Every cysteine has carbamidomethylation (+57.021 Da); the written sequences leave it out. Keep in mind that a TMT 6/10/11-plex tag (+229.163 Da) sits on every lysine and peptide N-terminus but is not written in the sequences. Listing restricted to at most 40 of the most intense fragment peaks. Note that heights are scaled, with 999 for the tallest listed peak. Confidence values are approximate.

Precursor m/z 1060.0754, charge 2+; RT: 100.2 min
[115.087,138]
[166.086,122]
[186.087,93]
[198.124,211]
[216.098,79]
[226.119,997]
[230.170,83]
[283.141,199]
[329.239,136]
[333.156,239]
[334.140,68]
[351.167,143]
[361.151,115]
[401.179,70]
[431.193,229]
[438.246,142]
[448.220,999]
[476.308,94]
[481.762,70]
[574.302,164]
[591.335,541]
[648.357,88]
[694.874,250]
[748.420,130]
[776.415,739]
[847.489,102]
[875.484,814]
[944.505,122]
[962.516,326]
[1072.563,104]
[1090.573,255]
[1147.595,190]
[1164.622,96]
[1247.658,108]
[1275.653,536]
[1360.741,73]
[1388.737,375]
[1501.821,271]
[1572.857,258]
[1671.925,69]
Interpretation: VFDGQVSQGQLIAVPQGF
Reliability: 0.99
Could also be: none close
Molecular formula: C94[13C]4H152N23[15N]O28
Theoretical neutral mass: 2118.1312 Da
Precursor mass error: +2.4 ppm
Share of listed intensity explained: 90%
Bonds covered: 16 of 17
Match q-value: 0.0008
Order not fixed by the main ion series: Q16-G17
Ion assignments: 166.086: y1; 186.087: internal-GQ; 198.124: internal-PQ-CO; 216.098: internal-SQ; 226.119: internal-PQ; 230.170: cleaved tag; 283.141: internal-PQG; 329.239: b1; 333.156: y3-H2O; 334.140: y3-NH3; 351.167: y3; 401.179: internal-SQGQ; 431.193: y4-NH3; 448.220: y4; 476.308: b2; 591.335: b3; 648.357: b4; 748.420: a5; 776.415: b5; 847.489: a6; 875.484: b6; 944.505: b7-H2O; 962.516: b7; 1072.563: b8-H2O; 1090.573: b8; 1147.595: b9; 1247.658: a10; 1275.653: b10; 1360.741: a11; 1388.737: b11; 1501.821: b12; 1572.857: b13; 1671.925: b14

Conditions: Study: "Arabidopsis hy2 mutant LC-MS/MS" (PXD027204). The sample analysed here came from Arabidopsis thaliana. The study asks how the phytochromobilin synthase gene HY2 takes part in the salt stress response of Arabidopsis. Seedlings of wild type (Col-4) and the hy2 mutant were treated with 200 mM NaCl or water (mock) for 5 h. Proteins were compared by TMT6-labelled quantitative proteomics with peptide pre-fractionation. Experimental condition: strain: Col-4; material: seedlings; genotype: wild type; medium: half-strength Murashige and Skoog, 1% sucrose, agar; fraction: 5. Proteins were cut into peptides with trypsin. How were the spectra acquired? On Orbitrap Fusion Lumos, using HCD.